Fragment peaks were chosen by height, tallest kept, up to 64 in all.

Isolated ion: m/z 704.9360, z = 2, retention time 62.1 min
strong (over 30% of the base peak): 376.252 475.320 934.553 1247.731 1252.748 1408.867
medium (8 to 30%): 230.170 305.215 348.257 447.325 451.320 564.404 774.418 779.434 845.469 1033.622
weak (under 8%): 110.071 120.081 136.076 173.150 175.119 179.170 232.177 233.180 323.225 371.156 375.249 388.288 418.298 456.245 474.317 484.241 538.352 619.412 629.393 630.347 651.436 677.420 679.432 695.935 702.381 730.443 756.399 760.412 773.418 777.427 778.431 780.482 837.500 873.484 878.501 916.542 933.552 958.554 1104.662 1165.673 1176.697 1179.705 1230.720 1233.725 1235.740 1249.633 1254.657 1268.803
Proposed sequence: [TMTpro]-AVPGTDLK[TMTpro] - almost certain, 99%
Elemental formula: C51[13C]14H111N11[15N]4O18; Cleavages seen: 7 of 7; Measured neutral mass: 1407.857 Da; Residues whose order the peaks leave open: none
Identified fragments: {"y6": 934.55, "prec": 1408.87, "b2": 475.32, "b1": 376.25, "y2": 564.40, "y1": 451.32, "b6": 845.47, "y7": 1033.62, "a2": 447.33, "cleaved tag": 305.22, "a1": 348.26, "y3": 679.43, "y5": 837.50, "y6-H2O": 916.54, "b7": 958.55, "internal PGTD": 371.16, "y4": 780.48, "b5": 730.44, "prec-H2O^2+": 695.94, "b4": 629.39, "internal PGTDL": 484.24}

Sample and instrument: The sample under study is from Rattus norvegicus. Young adult (8 weeks) and aged (70 weeks) rats received ethanol or water by gavage every other day ten times, then were tested for spatial memory and behavioral flexibility. Hippocampal proteomes and phosphoproteomes were compared between ethanol- and water-treated rats within each age group using TMTpro multiplexing, with one plex per age group fractionated into many runs. Sample conditions: material: hippocampus; time: young adult (8 weeks old at start); tmt mix: ethanol gavage and water gavage rats; fraction: 5. For digestion, trypsin was used. Source instrument: Q Exactive HF.